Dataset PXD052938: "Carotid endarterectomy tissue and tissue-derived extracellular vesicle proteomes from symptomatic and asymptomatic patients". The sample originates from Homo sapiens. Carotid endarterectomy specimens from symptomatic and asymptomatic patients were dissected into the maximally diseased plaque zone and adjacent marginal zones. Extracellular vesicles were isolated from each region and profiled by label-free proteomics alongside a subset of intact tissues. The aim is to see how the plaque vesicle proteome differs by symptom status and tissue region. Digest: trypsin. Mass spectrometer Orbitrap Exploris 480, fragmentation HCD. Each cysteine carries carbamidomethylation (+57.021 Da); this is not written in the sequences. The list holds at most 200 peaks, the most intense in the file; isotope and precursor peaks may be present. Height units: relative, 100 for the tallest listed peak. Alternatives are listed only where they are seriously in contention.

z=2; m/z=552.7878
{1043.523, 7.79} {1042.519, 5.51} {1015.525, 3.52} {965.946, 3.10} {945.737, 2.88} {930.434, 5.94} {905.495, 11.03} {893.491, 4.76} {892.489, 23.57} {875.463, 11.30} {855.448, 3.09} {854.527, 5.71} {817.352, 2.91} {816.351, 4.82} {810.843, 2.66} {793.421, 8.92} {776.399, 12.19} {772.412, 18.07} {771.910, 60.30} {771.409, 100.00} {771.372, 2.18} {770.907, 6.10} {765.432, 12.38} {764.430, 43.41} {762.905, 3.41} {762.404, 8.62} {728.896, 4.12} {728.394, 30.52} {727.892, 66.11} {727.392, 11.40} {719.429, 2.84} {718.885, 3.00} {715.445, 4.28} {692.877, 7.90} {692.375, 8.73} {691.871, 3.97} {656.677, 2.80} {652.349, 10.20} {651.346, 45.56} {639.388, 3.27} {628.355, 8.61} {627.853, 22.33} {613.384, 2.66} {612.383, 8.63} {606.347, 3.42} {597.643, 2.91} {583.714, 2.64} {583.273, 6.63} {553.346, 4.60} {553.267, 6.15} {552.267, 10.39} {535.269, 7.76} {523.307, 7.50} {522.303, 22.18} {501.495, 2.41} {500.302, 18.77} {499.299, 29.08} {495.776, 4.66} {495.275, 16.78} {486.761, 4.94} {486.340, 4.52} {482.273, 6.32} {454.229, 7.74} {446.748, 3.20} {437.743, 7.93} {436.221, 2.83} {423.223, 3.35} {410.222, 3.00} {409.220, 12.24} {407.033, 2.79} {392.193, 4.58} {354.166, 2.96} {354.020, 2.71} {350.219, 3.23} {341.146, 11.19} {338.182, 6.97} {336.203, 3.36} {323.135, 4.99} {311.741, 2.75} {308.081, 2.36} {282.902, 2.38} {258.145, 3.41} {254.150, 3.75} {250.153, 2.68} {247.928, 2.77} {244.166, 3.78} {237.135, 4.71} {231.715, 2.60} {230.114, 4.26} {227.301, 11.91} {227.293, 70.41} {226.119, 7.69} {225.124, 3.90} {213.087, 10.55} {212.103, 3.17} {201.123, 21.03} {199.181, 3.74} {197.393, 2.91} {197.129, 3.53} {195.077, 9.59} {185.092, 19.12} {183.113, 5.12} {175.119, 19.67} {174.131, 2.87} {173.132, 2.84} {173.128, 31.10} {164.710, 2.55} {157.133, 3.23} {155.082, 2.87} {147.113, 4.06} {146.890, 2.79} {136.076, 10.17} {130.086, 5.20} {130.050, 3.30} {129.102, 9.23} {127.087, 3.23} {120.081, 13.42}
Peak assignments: 651.346: y5, 764.430: y6, 892.489: y7, 522.303: y4, 175.119: y1, 185.092: a2, 495.275: y8(2+), 765.432: y6 M+1, 409.220: y3, 875.463: y7-17, 341.146: b3, 213.087: b2, 652.349: y5 M+1, 136.076: immonium Y, 195.077: b2-18, 437.743: y7-18(2+), 454.229: b4, 523.307: y4 M+1, 338.182: y2, 583.273: b5, 323.135: b3-18, 486.761: y8-17(2+), 893.491: y7 M+1, 495.776: y8(2+) M+1, 392.193: y3-17, 446.748: y7(2+), 410.222: y3 M+1, 436.221: b4-18
Potential peptides: {"DPQLEIAYR": "99%"}
PTMs: none
Molecular formula: C49H77N13O16
Error: -0.1 ppm
Matched intensity: 29%
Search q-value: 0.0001
Species: Homo sapiens
Probably co-isolated: SLGEISALTSK/2 at m/z 553.31, with 147.113: y1, 201.123: b2, 258.145: b3, 606.347: y6, 719.429: y7, 905.495: y9